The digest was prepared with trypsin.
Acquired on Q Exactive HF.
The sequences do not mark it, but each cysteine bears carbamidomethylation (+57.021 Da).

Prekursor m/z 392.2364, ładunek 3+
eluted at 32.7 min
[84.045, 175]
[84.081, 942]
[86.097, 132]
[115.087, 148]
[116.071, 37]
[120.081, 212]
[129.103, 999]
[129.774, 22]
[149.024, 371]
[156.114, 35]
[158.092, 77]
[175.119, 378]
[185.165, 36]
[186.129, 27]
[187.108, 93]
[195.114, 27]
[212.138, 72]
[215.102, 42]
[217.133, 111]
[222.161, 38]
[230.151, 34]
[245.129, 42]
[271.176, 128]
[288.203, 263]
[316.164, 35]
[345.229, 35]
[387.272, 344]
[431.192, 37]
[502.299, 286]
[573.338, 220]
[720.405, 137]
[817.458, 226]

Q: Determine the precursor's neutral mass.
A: 1173.687 Da, obtained as 3 × (m/z − 1.00728).

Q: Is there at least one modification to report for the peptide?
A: No, none to report.

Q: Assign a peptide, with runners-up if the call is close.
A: TKKPFADVIR - 95%

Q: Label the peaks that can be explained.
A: immonium K-NH3 at 84.081 | y1 at 175.119 | y3 at 387.272 | y4 at 502.299 | y2 at 288.203 | y7 at 817.458 | y5 at 573.338 | immonium F at 120.081 | y6 at 720.405 | immonium L/I at 86.097 | y2-NH3 at 271.176 | internal PF-CO at 217.133 | internal DV-CO at 187.108 | y1-NH3 at 158.092 | b2-H2O at 212.138 | internal DV at 215.102 | internal PF at 245.129 | internal PFAD at 431.192 | internal PFA at 316.164 | b2 at 230.151

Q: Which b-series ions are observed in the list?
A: b2.

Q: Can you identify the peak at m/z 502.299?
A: m/z: 502.299 | Ion: y4 | Description: the last 4 residues (DVIR), charge 1+

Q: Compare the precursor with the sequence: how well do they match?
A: By calculation the m/z is 392.2363, which means an error of +0.3 ppm.

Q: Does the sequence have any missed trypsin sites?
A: Yes; the enzyme missed 1, after K2.